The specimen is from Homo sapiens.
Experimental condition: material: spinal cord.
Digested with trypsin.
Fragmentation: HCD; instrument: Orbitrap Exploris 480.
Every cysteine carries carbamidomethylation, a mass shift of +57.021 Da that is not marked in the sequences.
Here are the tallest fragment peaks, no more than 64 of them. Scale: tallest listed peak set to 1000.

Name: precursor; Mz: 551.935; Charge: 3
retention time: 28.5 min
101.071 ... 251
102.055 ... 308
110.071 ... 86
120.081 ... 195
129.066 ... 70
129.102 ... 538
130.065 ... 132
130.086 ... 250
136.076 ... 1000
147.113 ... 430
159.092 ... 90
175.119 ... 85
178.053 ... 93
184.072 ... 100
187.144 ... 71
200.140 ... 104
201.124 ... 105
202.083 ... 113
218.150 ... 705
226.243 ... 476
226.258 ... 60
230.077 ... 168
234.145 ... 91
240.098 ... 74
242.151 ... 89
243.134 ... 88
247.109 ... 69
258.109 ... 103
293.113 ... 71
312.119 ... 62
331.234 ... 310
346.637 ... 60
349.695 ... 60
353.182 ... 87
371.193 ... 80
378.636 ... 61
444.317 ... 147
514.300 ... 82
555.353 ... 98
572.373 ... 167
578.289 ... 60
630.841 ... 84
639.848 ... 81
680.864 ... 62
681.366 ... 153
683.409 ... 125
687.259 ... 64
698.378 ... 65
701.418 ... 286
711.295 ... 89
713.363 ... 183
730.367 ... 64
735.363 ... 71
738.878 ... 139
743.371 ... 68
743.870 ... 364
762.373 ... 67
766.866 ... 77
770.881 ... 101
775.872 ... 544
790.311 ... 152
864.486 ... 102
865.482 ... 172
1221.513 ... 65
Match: NDM(ox)RQEYEQLIAK
ID confidence: near certain, 99%
Could also be: none
Mods: oxidation on M3
Formula: C69H112N20O25S
From protein: Keratin, type I cytoskeletal 9 (KRT9, P35527)
Protein positions: 324-336
Specificity: one end was not made by the enzyme
Order not fixed by the main ion series: N1-D2, M3-E6
Assignments: 147.113 -> y1+; 218.150 -> y2+; 331.234 -> y3+; 444.317 -> y4+; 572.373 -> y5+; 701.418 -> y6+; 864.486 -> y7+; 230.077 -> b2+; 790.311 -> b6+; 129.102 -> y1-H2O+; 130.086 -> y1-NH3+; 200.140 -> y2-H2O+; 201.124 -> y2-NH3+; 555.353 -> y5-NH3+; 683.409 -> y6-H2O+; 258.109 -> b4-H2O++; 202.083 -> a2+; 242.151 -> int(QL); 293.113 -> int(EY); 353.182 -> int(EQL-H2O); 371.193 -> int(EQL); 101.071 -> Q immonium; 102.055 -> E immonium; 136.076 -> Y immonium